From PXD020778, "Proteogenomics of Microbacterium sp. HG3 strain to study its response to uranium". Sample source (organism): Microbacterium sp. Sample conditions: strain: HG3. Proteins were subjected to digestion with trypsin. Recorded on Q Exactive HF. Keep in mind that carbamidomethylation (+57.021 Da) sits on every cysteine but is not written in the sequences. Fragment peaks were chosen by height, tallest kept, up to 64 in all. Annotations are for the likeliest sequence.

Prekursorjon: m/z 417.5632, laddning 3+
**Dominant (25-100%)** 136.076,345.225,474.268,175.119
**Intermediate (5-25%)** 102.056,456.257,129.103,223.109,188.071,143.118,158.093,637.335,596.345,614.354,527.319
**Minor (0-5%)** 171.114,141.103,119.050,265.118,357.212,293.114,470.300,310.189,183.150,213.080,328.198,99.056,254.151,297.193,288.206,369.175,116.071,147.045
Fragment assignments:
ion	m/z
y(1) +R	175.119
y(2) +I	288.206
y(3) +G	345.225
y(4) +E	474.268
y(5) +Y	637.335
b(3) +KVE	357.212
b(4) +I	470.300
b(5) +G	527.319
b(6) +S	614.354
y(1)-NH3	158.093
y(3)-NH3	328.198
y(4)-H2O	456.257
b(6)-H2O	596.345
IG-CO internal	143.118
IG internal	171.114
YE-CO internal	265.118
YE internal	293.114
immonium E	102.056
immonium Y	136.076
Interpretation: KVEIGSYEGIR
Reliability: likely
Competing matches: KVEIGSYEGLR (unlikely)
I/L variants: identical fragment masses.
Neutral mass: 1249.668 Da